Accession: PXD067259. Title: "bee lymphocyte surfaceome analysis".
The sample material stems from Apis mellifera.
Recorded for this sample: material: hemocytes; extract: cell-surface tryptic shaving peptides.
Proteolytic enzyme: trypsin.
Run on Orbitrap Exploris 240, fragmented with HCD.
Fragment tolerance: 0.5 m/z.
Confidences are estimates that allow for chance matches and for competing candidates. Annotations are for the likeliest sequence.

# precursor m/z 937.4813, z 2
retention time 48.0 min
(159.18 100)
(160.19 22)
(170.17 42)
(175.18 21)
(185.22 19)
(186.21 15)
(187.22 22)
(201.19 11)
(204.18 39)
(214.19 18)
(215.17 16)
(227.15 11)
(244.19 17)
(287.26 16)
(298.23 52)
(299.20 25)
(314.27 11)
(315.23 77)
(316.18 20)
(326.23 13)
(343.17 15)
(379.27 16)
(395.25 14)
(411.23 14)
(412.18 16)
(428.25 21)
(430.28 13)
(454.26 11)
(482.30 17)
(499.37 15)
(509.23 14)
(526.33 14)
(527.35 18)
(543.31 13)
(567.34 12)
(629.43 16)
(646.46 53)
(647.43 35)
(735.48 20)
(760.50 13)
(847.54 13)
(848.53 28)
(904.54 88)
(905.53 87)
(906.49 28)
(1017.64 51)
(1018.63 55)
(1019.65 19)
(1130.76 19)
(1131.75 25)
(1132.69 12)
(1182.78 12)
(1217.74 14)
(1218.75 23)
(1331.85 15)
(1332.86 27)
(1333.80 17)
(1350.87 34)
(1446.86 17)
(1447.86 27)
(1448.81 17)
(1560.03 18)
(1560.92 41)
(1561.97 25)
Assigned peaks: {"175.18": "y1", "379.27": "y3", "646.46": "y6", "760.50": "y7", "847.54": "y8", "904.54": "y9", "1017.64": "y10", "1130.76": "y11", "1217.74": "y12", "1331.85": "y13", "1446.86": "y14", "1560.03": "y15", "315.23": "b2", "428.25": "b3", "543.31": "b4", "298.23": "b2-NH3", "411.23": "b3-NH3", "526.33": "b4-NH3", "287.26": "a2", "629.43": "y6-NH3 or a5"}
Sequence: WQLDNSLIGSNPGLGFR (prob. 99%)
Formula: C84H128N24O25 | Calculated mass: 1872.9482 Da | Mass error: -0.1 ppm | Explained intensity: 34% | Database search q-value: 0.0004 | Protein: Sodium/potassium-transporting ATPase subunit beta-2 (408722, A0A7M7R6N0) | Taxon: Apis mellifera | Observed mass: 1872.948 Da | Stretches of unproven order: W1-Q2, P12-L14, G15-F16